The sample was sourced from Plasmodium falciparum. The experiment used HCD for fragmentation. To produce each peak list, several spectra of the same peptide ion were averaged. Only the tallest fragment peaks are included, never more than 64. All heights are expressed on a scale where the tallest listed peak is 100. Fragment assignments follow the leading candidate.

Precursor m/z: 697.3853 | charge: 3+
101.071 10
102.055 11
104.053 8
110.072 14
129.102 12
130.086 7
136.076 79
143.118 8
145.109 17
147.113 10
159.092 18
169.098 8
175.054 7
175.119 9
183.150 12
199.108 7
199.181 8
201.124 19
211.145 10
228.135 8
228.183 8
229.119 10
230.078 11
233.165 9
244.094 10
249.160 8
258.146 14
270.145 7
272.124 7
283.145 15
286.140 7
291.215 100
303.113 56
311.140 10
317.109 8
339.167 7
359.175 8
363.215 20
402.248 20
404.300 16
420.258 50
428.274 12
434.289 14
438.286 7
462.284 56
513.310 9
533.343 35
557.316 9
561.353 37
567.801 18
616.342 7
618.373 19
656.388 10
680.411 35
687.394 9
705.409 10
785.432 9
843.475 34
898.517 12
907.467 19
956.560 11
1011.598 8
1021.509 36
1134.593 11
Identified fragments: 291.22 y1; 420.26 y2; 533.34 y3; 680.41 y4; 843.48 y5; 956.56 y6; 363.22 b2; 462.28 b3; 561.35 b4; 618.37 b5; 705.41 b6; 907.47 b8; 1021.51 b9; 1134.59 b10; 402.25 y2-18; 687.39 b6-18; 434.29 a3; 228.14 internal-NL; 230.08 internal-DN; 283.15 internal-YF-28; 311.14 internal-YF; 317.11 internal-SDN; 102.06 immonium E; 136.08 immonium Y; 145.11 intact tag
Candidate peptides: {"[iTRAQ4plex]-AFVVGSSDNLLYFIEK[iTRAQ4plex]": "firm, 99%"}
Mods: an iTRAQ 4-plex tag on the N-terminus and an iTRAQ 4-plex tag on K16 | Share of listed intensity explained: 61% | Residues whose order the peaks leave open: A1-F2, S7-D8